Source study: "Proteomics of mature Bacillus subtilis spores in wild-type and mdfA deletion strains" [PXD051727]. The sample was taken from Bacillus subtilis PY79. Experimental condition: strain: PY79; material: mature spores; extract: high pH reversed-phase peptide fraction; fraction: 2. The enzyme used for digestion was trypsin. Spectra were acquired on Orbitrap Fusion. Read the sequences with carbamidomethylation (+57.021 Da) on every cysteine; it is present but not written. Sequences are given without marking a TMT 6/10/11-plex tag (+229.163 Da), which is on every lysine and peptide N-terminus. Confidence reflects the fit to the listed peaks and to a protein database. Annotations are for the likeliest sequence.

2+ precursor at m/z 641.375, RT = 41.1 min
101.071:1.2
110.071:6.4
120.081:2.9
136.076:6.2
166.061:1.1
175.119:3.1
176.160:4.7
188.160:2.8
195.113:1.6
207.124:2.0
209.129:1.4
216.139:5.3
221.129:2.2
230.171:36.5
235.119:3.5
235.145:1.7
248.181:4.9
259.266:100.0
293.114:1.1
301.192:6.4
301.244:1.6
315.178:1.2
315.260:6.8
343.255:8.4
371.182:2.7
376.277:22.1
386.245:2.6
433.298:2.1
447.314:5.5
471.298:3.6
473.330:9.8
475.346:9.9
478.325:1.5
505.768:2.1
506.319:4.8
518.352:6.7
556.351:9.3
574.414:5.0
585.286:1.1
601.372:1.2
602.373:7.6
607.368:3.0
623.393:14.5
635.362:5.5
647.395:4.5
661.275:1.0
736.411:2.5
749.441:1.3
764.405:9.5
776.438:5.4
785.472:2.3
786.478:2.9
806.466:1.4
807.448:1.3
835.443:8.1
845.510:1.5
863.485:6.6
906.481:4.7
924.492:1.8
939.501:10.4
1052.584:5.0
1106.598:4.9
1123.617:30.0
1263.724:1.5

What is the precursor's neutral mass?
Neutral mass = 2 × (m/z − 1.00728) = 1280.735 Da.

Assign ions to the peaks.
136.08,immonium Y
230.17,whole tag
315.26,a1
343.26,b1
376.28,y1
447.31,y2
478.33,a2
506.32,b2
518.35,y3
607.37,a3
635.36,b3
647.40,y4
736.41,a4
764.41,b4
776.44,y5
807.45,a5
835.44,b5
906.48,b6
939.50,y6

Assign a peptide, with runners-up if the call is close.
1) LYEEAAK, 0.99